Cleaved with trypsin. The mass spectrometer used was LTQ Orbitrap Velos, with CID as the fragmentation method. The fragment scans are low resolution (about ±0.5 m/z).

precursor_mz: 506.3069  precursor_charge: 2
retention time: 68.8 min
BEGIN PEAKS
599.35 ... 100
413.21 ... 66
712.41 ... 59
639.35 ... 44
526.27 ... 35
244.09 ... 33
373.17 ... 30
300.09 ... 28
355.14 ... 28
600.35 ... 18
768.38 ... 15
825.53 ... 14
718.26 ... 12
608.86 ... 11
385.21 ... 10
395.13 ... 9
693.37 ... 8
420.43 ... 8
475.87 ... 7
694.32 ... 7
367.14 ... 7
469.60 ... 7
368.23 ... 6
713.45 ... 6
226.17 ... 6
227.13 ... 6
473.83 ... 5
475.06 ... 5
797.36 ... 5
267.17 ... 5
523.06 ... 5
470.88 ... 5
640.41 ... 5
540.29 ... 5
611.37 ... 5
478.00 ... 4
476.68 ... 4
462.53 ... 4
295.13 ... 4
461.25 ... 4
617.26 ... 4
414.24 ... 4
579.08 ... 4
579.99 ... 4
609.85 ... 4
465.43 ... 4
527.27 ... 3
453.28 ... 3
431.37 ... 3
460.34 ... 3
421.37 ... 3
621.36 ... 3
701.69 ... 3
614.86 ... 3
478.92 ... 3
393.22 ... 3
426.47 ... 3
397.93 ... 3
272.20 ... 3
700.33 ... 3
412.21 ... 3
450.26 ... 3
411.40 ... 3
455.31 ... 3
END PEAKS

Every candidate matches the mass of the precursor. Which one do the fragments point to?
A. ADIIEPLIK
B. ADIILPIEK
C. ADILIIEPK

Best fit: C
Matches (b and y ions) = 8 for A, 8 for B and 11 for C.

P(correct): 99%
Labelled peaks: [(599.35, "y5"), (413.21, "b4"), (712.41, "y6"), (639.35, "b6"), (526.27, "b5"), (244.09, "y2"), (373.17, "y3"), (300.09, "b3"), (355.14, "y3-H2O"), (600.35, "y5 iso1"), (768.38, "b7"), (825.53, "y7"), (385.21, "a4"), (395.13, "b4-H2O"), (713.45, "y6 iso1"), (640.41, "b6 iso1"), (611.37, "a6"), (414.24, "b4 iso1"), (527.27, "b5 iso1"), (621.36, "b6-H2O"), (272.20, "a3")]